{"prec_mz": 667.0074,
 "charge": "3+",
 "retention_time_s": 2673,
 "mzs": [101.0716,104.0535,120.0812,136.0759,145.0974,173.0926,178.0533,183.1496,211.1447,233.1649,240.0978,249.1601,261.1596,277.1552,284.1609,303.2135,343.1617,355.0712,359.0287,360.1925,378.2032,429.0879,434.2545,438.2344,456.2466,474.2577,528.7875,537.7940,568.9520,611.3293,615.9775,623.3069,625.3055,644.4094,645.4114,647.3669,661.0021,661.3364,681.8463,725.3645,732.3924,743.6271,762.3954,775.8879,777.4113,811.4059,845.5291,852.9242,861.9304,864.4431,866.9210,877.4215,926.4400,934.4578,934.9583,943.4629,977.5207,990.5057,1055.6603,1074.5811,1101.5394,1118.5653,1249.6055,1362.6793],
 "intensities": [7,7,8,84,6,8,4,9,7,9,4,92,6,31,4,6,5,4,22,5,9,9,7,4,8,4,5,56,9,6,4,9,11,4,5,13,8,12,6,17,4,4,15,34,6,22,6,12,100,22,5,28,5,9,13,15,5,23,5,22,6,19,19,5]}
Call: LYTATSLMQIDDNVMRK [very strong, 99%]
Modifications: none; Elemental formula: C85H143N23O28S2; Precursor error: +4.5 ppm; Bonds covered: 14 of 16; Protein match: Monoacylglycerol lipase ABHD2 (ABHD2, P08910); Protein positions: 294-310; Protein's organism: Homo sapiens; Precursor neutral mass: 1998.000 Da; Order taken from the database: N13-V14, R16-K17
Peak labels: y2 +RK (303.2135); y3 +M (434.2545); y5 +NV (647.3669); y6 +D (762.3954); y7 +D (877.4215); y8 +I (990.5057); y9 +Q (1118.5653); y10 +M (1249.6055); y10++ (625.3055); y11 +L (1362.6793); y11++ (681.8463); y12++ +S (725.3645); y13++ +T (775.8879); y14++ +A (811.4059); y15++ +T (861.9304); y16++ +Y (943.4629); b2 +LY (277.1552); b3 +T (378.2032); y9-NH3 (1101.5394); y15-H2O++ (852.9242); y16-H2O++ (934.4578); y16-NH3++ (934.9583); b3-H2O (360.1925); b7-H2O (732.3924); a2 (249.1601); parent-H2O+++ (661.0021); parent-NH3+++ (661.3364); internal-TA-CO (145.0974); internal-TA (173.0926); Q immonium (101.0716); M immonium (104.0535); Y immonium (136.0759)

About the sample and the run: Sample species: Homo sapiens. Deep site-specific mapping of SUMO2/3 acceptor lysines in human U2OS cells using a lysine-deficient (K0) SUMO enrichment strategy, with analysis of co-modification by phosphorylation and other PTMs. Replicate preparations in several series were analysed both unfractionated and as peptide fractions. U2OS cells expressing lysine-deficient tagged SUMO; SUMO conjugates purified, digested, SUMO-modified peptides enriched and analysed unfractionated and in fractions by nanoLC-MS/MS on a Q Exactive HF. Experimental condition: strain: U2OS; material: cells; method: Q Exactive HF; fraction: F5. Digestion protease: trypsin. Note that fragmentation was by HCD.